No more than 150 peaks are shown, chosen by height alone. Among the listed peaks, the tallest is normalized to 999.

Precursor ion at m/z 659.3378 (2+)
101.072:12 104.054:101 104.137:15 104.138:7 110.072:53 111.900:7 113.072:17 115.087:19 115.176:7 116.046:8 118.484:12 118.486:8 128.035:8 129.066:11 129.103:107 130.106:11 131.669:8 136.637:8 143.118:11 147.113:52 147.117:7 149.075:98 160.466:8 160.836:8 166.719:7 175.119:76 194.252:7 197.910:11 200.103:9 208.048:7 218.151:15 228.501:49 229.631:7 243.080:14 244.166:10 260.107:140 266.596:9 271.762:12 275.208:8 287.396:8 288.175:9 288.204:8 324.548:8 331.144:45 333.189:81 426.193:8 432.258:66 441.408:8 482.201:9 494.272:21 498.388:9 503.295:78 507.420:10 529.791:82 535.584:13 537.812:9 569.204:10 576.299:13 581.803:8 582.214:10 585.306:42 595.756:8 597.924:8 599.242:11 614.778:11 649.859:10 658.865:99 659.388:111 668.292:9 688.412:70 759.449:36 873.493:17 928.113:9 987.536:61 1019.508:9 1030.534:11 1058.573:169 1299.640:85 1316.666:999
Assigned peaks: 1058.573 y10, 260.107 b2, 104.054 immonium M, 529.791 y10++, 333.189 y3, 503.295 y5, 175.119 y1, 688.412 y6, 432.258 y4, 987.536 y9, 331.144 b3, 585.306 y11-NH3++, 759.449 y7, 494.272 y9++, 873.493 y8, 243.080 b2-NH3, 101.072 immonium Q
Top hit: MQANNAK(+57.02)AVSAR, good
Modifications: carbamidomethylation on K7
Calculated mass: 1316.6619 Da
Observed mass: 1316.661 Da
Residues whose order the peaks leave open: M1-Q2, S10-A11

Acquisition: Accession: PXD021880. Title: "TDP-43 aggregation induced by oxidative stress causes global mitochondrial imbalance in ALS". Material from Mus musculus was analysed. Peptides were produced with trypsin as the protease. Spectrometer: Q Exactive HF. The peak lists were processed by MaxQuant, which moves fragments of known charge to their 1+ m/z.